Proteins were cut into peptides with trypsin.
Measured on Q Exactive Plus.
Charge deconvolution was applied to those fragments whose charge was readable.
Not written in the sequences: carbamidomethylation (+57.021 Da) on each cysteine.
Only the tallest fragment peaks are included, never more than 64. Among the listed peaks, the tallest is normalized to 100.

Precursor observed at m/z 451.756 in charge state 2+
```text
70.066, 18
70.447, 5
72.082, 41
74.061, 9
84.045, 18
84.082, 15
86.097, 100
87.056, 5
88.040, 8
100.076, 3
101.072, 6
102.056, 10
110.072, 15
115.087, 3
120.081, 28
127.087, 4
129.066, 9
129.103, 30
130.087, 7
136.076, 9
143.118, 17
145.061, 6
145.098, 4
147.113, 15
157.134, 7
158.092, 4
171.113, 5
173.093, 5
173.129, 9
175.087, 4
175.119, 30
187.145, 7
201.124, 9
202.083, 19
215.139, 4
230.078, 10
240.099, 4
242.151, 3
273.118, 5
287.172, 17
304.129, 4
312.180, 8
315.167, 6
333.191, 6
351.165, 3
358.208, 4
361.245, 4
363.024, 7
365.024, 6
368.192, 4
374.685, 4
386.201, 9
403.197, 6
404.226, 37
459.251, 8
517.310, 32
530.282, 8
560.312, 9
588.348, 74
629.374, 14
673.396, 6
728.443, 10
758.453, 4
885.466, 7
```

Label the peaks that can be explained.
86.10: L/I immonium, 588.35: y6, 404.23: y4, 517.31: y5, 175.12: y1, 202.08: b3, 287.17: a4, 143.12: internal-GI-CO, 386.20: b5, 129.07: internal-GA, 74.06: T immonium, 101.07: internal-GA-CO, 145.06: b2, 315.17: b4, 171.11: internal-GI, 173.09: internal-AT, 368.19: b5-H2O, 145.10: internal-AT-CO, 358.21: a5, 758.45: y8, 158.09: y1-NH3, 242.15: internal-GIA

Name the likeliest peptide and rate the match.
* SGGIALGATR (prob. 0.99)

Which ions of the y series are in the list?
y1, y4, y5, y6 and y8.

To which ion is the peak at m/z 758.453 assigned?
It is y8 at m/z 758.453: the last 8 residues (GIALGATR), charge 1+.

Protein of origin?
Chaperone protein fimC (fimC_3, A0A377M4U3), residues 25 to 34 (not unique: other genes encoding it, 6).

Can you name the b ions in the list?
b2, b3, b4 and b5.